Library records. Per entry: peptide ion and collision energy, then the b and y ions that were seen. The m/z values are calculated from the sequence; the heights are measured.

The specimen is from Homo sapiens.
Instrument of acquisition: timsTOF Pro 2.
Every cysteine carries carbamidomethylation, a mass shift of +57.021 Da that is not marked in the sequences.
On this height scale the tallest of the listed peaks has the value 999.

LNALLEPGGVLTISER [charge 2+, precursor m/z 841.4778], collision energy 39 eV
228.134/244 <b2+>
299.171/225 <b3+>
391.194/277 <y3+>
412.255/316 <b4+>
504.278/513 <y4+>
525.340/236 <b5+>
605.325/115 <y5+>
654.382/483 <b6+>
718.409/126 <y6+>
751.435/132 <b7+>
808.456/236 <b8+>
817.478/110 <y7+>
865.478/145 <b9+>
874.499/112 <y8+>
931.521/91 <y9+>
964.546/66 <b10+>
1028.573/999 <y10+>
1077.630/151 <b11+>
1157.616/165 <y11+>
1270.700/58 <y12+>
1383.784/102 <y13+>

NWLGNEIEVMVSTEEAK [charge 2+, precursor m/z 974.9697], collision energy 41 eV
301.130/638 <b2+>
414.214/999 <b3+>
664.315/383 <y6+>
763.383/436 <y7+>
827.405/414 <b7+>
993.492/234 <y9+>
1122.535/457 <y10+>
1535.726/298 <y14+>

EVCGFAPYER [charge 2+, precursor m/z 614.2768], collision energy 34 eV
304.162/330 <y2+>
467.225/401 <y3+>
564.278/999 <y4+>
635.315/338 <y5+>
782.383/370 <y6+>
839.405/684 <y7+>
999.435/999 <y8+>
1098.504/87 <y9+>

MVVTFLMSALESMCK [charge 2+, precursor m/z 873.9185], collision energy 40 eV
231.116/602 <b2+>
307.143/999 <y2+>
330.185/786 <b3+>
431.232/177 <b4+>
438.184/305 <y3+>
525.216/652 <y4+>
578.301/347 <b5+>
654.259/623 <y5+>
691.385/326 <b6+>
767.343/758 <y6+>
822.425/376 <b7+>
838.380/369 <y7+>
909.457/361 <b8+>
925.412/921 <y8+>
980.494/326 <b9+>
1056.452/680 <y9+>
1093.578/64 <b10+>
1169.536/283 <y10+>
1316.605/822 <y11+>
1417.652/340 <y12+>
1516.721/163 <y13+>

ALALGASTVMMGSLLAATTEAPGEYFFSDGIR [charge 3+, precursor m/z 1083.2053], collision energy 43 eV
256.166/187 <b3+>
345.224/348 <y3+>
369.250/261 <b4+>
426.271/156 <b5+>
460.251/265 <y4+>
497.308/460 <b6+>
502.745/500 <y8++>
547.283/387 <y5+>
584.340/456 <b7+>
644.304/882 <y11++>
679.822/387 <y12++>
685.388/243 <b8+>
694.352/360 <y6+>
744.344/200 <y13++>
784.456/352 <b9+>
794.868/365 <y14++>
841.420/200 <y7+>
845.391/96 <y15++>
880.910/400 <y16++>
915.497/265 <b10+>
972.971/204 <y18++>
1004.484/330 <y8+>
1029.513/278 <y19++>
1046.537/195 <b11+>
1101.539/408 <y21++>
1103.559/78 <b12+>
1133.526/221 <y9+>
1167.060/256 <y22++>
1190.548/130 <y10+>
1190.591/539 <b13+>
1232.580/191 <y23++>
1282.114/96 <y24++>
1287.600/999 <y11+>
1303.675/109 <b14+>
1358.638/491 <y12+>
1440.183/256 <y28++>
1487.680/252 <y13+>
1558.833/39 <b17+>
1588.728/161 <y14+>
1689.776/104 <y15+>

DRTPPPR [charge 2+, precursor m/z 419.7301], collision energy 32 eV
272.135/719 <b2+>
369.224/756 <y3+>
373.183/616 <b3+>
466.277/999 <y4+>
567.289/345 <b5+>
567.325/364 <y5+>

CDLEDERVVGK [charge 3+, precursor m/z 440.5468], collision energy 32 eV
276.065/686 <b2+>
303.203/390 <y3+>
344.211/660 <y6++>
389.149/999 <b3+>
402.271/390 <y4+>
522.788/550 <y9++>
558.372/635 <y5+>
687.415/440 <y6+>
802.442/517 <y7+>
931.484/728 <y8+>
1044.568/711 <y9+>

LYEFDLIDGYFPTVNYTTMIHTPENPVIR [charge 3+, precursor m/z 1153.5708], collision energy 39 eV
406.197/730 <b3+>
531.788/707 <y9++>
553.266/752 <b4+>
754.898/404 <y13++>
781.377/786 <b6+>
824.462/651 <y7+>
894.461/763 <b7+>
1009.488/112 <b8+>
1042.036/606 <y18++>
1115.570/999 <y19++>
1175.653/483 <y10+>
1283.126/696 <y22++>
1339.668/483 <y23++>
1376.641/292 <b11+>
1396.210/584 <y24++>

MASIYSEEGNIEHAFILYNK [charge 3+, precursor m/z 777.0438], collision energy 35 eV
290.117/999 <b3+>
403.201/819 <b4+>
424.219/528 <y3+>
537.303/842 <y4+>
650.387/202 <y5+>
709.875/640 <y12++>
774.396/965 <y13++>
797.456/225 <y6+>
868.493/471 <y7+>
882.434/819 <y15++>
963.965/573 <y16++>
1005.552/752 <y8+>
1020.507/898 <y17++>
1064.023/943 <y18++>
1099.542/943 <y19++>
1247.678/561 <y10+>

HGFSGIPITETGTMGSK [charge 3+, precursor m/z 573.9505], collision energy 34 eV
291.166/793 <y3+>
348.677/627 <b7++>
422.207/803 <y4+>
456.211/98 <y9++>
486.210/490 <b5+>
580.276/313 <y6+>
599.294/558 <b6+>
599.299/999 <b12++>
681.324/666 <y7+>
810.366/539 <y8+>
911.414/509 <y9+>

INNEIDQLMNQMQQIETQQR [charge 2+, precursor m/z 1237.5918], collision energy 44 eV
431.236/879 <y3+>
471.220/693 <b4+>
532.284/999 <y4+>
584.304/679 <b5+>
661.326/546 <y5+>
699.331/346 <b6+>
902.469/266 <y7+>
1161.568/493 <y9+>
1444.656/320 <b12+>

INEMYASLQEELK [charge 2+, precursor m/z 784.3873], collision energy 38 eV
228.134/999 <b2+>
357.177/768 <b3+>
488.217/421 <b4+>
518.282/223 <y4+>
646.341/487 <y5+>
651.281/933 <b5+>
759.425/355 <y6+>
846.457/619 <y7+>
917.494/859 <y8+>
922.434/165 <b8+>
1050.492/380 <b9+>
1080.557/660 <y9+>
1211.598/660 <y10+>
1340.640/74 <y11+>
1454.683/487 <y12+>

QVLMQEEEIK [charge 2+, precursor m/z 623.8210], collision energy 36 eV
228.134/292 <b2+>
647.325/362 <y5+>
729.360/451 <b6+>
775.383/477 <y6+>
906.424/999 <y7+>
1019.508/477 <y8+>
1118.576/186 <y9+>

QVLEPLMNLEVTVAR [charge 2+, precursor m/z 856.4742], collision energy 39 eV
246.156/720 <y2+>
341.218/999 <b3+>
446.272/610 <y4+>
470.261/646 <b4+>
545.341/463 <y5+>
674.383/698 <y6+>
680.398/176 <b6+>
787.467/330 <y7+>
811.438/309 <b7+>
901.510/81 <y8+>
925.481/154 <b8+>
1032.551/206 <y9+>
1038.565/88 <b9+>
1167.608/646 <b10+>
1242.688/933 <y11+>
1371.730/66 <y12+>
1484.814/140 <y13+>